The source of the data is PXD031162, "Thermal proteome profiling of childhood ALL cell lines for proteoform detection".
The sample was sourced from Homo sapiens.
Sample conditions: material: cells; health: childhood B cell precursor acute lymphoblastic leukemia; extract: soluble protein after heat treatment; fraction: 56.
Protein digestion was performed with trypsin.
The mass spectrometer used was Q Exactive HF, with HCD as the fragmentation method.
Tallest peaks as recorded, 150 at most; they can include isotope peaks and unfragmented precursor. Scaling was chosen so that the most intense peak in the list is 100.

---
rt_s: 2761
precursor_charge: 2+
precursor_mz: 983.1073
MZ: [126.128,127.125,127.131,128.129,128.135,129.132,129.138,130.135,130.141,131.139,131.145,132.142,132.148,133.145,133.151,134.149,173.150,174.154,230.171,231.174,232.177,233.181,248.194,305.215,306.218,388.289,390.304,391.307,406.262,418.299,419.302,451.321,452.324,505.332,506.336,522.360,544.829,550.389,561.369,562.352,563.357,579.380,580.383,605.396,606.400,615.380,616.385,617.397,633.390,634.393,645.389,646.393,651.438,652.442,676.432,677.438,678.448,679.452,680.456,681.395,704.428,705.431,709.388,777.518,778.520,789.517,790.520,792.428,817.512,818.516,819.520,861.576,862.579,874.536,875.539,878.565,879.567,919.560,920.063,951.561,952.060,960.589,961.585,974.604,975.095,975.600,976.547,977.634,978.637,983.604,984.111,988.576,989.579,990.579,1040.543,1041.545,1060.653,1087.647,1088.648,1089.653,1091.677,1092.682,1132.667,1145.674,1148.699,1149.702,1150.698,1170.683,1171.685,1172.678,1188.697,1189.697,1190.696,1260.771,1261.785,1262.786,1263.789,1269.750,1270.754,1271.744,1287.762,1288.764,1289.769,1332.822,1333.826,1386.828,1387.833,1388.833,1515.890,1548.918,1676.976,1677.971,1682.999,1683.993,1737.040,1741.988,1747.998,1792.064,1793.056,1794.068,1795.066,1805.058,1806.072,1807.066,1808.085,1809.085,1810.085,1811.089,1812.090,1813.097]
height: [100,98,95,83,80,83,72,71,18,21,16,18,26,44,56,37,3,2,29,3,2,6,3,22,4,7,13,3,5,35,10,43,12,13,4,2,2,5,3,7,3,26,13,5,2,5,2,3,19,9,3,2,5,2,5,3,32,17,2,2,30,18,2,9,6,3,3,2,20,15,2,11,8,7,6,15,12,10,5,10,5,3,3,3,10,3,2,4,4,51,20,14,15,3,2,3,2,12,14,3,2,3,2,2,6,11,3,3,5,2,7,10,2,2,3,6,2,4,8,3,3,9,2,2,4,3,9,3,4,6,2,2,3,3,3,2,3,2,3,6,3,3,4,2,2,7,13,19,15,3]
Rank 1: (+304.21)-LSQALGNVTVVQK(+304.21) (very high)
Mods: a TMTpro tag on the N-terminus and a TMTpro tag on K13
Elemental formula: C75[13C]14H155N19[15N]4O25
Calculated monoisotopic mass: 1964.1916 Da
Protein: ATP-dependent (S)-NAD(P)H-hydrate dehydratase (NAXD, Q8IW45)
Taxon: Homo sapiens
Order not shown by the fragments: none
What each peak is:
reporter 126.13
reporter 127.13
reporter 127.13
reporter 128.13
reporter 128.14
reporter 129.13
reporter 129.14
reporter 130.14
reporter 130.14
reporter 131.14
reporter 131.15
reporter 132.14
reporter 132.15
reporter 133.15
reporter 133.15
reporter 134.15
cleaved tag 305.22
cleaved tag 13C 306.22
a1+ 390.30
a1+ 13C 391.31
b1+ 418.30
b1+ 13C 419.30
y1+ 451.32
y1+ 13C 452.32
b2+ 505.33
b2+ 13C 506.34
y2-H2O+ 561.37
y2-NH3+ 562.35
y2-NH3+ 13C 563.36
y2+ 579.38
y2+ 13C 580.38
a3+ 605.40
a3+ 13C 606.40
b3-H2O+ 615.38
b3-H2O+ 13C 616.39
b3+ 633.39
b3+ 13C 634.39
a4+ 676.43
a4+ 13C 677.44
y3+ 678.45
y3+ 13C 679.45
y3+ 13C2 680.46
b4+ 704.43
b4+ 13C 705.43
y4+ 777.52
y4+ 13C 778.52
a5+ 789.52
a5+ 13C 790.52
b5+ 817.51
b5+ 13C 818.52
b5+ 13C2 819.52
b6+ 874.54
b6+ 13C 875.54
y5+ 878.57
y5+ 13C 879.57
a7+ 960.59
a7+ 13C 961.59
y6+ 977.63
y6+ 13C 978.64
b7+ 988.58
b7+ 13C 989.58
b7+ 13C2 990.58
b8+ 1087.65
b8+ 13C 1088.65
b8+ 13C2 1089.65
y7+ 1091.68
y8+ 1148.70
b9-H2O+ 1170.68
b9+ 1188.70
y9+ 1261.79
b10-H2O+ 1269.75
b10+ 1287.76
y10+ 1332.82
b11+ 1386.83